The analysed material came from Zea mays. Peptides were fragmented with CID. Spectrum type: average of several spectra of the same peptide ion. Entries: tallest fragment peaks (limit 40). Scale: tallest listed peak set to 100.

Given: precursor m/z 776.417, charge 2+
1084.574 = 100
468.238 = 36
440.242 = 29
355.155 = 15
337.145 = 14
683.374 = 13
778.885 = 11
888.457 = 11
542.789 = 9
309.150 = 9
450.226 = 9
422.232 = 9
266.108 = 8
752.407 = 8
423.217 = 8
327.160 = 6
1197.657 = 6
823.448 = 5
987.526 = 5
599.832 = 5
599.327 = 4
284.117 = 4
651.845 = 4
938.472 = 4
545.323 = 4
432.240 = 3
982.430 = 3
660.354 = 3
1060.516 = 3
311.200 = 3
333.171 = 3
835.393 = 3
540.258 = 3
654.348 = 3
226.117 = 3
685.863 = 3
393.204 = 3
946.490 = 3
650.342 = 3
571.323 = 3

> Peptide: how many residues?
Peptide length = 15 residues.

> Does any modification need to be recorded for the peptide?
No reportable modification.

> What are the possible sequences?
EGPALPVLDDLVADK
Probability correct: 0.99

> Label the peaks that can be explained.
226.117 internal GPA | 266.108 b(3)-H2O | 284.117 b(3) | 327.160 a(4) | 333.171 y(3) | 337.145 b(4)-H2O | 355.155 b(4) | 432.240 y(4) | 440.242 a(5) | 450.226 b(5)-H2O | 468.238 b(5) | 540.258 internal PVLDD | 542.789 y(10)^2+ | 545.323 y(5) | 599.327 y(11)^2+ | 599.832 y(11)^2+ 13C | 660.354 y(6) | 683.374 y(13)^2+ | 888.457 y(8) | 987.526 y(9) | 1084.574 y(10) | 1197.657 y(11)

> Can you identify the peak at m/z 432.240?
What appears at m/z 432.240 is y(4), namely the last 4 residues (VADK), charge 1+.